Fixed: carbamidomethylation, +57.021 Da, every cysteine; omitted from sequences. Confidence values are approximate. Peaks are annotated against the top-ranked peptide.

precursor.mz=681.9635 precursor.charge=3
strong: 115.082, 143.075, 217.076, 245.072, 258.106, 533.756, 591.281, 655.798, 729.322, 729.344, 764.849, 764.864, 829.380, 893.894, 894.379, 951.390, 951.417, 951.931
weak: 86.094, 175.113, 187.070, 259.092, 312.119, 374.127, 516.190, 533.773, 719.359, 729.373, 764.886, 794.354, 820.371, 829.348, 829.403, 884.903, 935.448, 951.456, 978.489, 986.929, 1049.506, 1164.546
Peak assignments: y8^2+ at 533.77, y9^2+ +D at 591.28, y10^2+ +E at 655.80, y11^2+ +F at 729.34, y12^2+ +A at 764.85, y13^2+ +E at 829.38, y14^2+ +E at 893.89, y15^2+ +D at 951.42, y16^2+ +A at 986.93, b3 +AAD at 258.11, b5 +EE at 516.19, y7-NH3 at 935.45, y8-NH3 at 1049.51, y9-NH3 at 1164.55, y13-H2O^2+ at 820.37, y14-H2O^2+ at 884.90, internal-AD at 187.07, internal-EE at 259.09, imm L/I at 86.09
What it could be: {"AADEEAFEDNSEEYIRR": "99%"}
Modified residues: none
Precursor mass error: -6.4 ppm
Share of listed intensity explained: 55%
Organism: Homo sapiens
Neutral mass: 2042.869 Da
Residues the ladder does not order: N10-R17

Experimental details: Origin (species): Homo sapiens. Recorded for this sample: strain: induced pluripotent stem cell line 606A1, passage 46; material: cell lysate. Enzyme used for proteolysis: trypsin. Data acquired on TripleTOF 5600.